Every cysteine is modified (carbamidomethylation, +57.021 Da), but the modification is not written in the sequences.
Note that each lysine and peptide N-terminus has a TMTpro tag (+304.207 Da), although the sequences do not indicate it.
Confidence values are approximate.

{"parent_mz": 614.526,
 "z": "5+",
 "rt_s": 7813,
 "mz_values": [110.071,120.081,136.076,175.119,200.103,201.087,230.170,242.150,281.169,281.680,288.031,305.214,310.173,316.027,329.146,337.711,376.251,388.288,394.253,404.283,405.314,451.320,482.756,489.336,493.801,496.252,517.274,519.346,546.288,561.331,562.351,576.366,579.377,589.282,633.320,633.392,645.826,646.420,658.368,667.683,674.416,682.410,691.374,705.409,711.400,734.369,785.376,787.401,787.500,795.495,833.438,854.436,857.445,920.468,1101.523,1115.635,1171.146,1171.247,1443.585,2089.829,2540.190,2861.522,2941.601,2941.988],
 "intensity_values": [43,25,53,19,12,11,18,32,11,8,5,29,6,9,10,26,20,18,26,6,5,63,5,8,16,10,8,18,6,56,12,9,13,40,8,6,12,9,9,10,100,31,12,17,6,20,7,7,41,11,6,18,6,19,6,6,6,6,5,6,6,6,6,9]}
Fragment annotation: 451.320 -> y1, 136.076 -> immonium Y, 110.071 -> immonium H, 589.282 -> b7(2+), 305.214 -> intact tag, 854.436 -> b4, 579.377 -> y2, 562.351 -> y2-17, 645.826 -> b8(2+), 691.374 -> b3, 496.252 -> b5(2+), 667.683 -> b11(3+), 281.680 -> y2-17(2+), 711.400 -> internal YDK
Interpretation: WAEYHADIYDKVSGDMQK
Posterior probability: 90%
Modifications: only the fixed ones
Bond coverage: 8 of 17
Protein: 14 kDa phosphohistidine phosphatase (PHPT1, Q9NRX4)
Observed mass: 3067.594 Da

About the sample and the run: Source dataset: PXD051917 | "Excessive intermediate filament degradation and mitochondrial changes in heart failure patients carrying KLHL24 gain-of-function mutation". Material from Homo sapiens was analysed. The peptides come from proteins digested with trypsin. Acquisition: HCD on Orbitrap Exploris 480.